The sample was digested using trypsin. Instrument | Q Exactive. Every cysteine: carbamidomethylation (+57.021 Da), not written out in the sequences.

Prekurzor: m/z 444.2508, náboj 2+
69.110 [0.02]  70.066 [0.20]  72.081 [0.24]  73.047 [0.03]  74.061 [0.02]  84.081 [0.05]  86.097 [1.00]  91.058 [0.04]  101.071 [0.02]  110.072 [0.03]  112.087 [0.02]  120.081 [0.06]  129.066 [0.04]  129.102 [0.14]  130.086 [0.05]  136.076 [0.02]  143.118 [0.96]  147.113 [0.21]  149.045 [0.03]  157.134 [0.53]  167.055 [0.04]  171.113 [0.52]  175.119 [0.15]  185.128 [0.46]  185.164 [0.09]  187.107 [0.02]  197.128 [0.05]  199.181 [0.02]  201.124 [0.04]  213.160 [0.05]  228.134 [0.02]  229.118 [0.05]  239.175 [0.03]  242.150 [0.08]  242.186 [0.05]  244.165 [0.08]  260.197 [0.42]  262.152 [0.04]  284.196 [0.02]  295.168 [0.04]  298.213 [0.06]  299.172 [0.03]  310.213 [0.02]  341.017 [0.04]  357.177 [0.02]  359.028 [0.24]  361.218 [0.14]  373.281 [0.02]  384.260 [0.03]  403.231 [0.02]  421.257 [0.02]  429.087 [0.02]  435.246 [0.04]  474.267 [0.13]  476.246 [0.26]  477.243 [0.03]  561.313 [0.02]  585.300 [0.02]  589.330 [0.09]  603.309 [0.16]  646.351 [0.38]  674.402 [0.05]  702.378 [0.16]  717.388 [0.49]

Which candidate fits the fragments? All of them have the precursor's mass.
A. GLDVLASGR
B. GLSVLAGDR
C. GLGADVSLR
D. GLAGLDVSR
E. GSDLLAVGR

The answer is D.

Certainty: near certain
Peak identities:
ion	m/z
V immonium	72.081
L/I immonium	86.097
int AG-CO	101.071
R-NH3 immonium	112.087
int AG	129.066
a2	143.118
int LA-CO	157.134
b2	171.113
y1	175.119
int LA	185.128
int VS	187.107
int LD-CO	201.124
int LD	229.118
b3	242.150
y2	262.152
y5(2+)	295.168
b4	299.172
int AGLD	357.177
y3	361.218
p-H2O(2+)	435.246
y4	476.246
y5	589.330
y6	646.351
y7	717.388